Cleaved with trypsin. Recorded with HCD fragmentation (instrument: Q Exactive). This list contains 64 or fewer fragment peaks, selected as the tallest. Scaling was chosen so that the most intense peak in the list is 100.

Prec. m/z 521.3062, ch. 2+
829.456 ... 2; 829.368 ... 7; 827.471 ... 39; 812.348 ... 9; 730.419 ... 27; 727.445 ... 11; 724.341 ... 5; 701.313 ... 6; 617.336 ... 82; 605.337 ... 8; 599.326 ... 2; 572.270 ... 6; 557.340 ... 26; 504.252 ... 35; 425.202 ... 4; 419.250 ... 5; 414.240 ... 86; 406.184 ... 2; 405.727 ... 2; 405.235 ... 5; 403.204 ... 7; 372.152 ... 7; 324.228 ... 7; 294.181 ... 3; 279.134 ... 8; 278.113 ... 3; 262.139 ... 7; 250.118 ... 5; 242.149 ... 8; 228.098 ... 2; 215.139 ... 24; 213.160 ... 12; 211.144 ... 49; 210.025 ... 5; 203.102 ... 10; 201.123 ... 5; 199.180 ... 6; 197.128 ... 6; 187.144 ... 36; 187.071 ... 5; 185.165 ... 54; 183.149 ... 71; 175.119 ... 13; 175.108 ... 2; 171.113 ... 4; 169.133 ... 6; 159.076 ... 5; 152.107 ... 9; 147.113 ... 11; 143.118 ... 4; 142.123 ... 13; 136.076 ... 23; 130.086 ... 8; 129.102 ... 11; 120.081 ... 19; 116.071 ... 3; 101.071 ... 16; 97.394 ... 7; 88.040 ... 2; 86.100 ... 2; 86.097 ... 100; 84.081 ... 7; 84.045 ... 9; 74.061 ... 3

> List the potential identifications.
LTPLLTNNR - 0.99

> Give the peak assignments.
175.12 y1, 403.20 y3, 504.25 y4, 617.34 y5, 730.42 y6, 827.47 y7, 414.24 y7^2, 215.14 b2, 599.33 y5-18, 405.24 y7-18^2, 405.73 y7-17^2, 197.13 b2-18, 294.18 b3-18, 187.14 a2, 183.15 int. PL-28, 211.14 int. PL, 324.23 int. PLL, 74.06 immonium T, 86.10 immonium L/I

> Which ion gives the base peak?
The ion observed at m/z 86.097 is immonium L/I. It represents the immonium ion of leucine or isoleucine.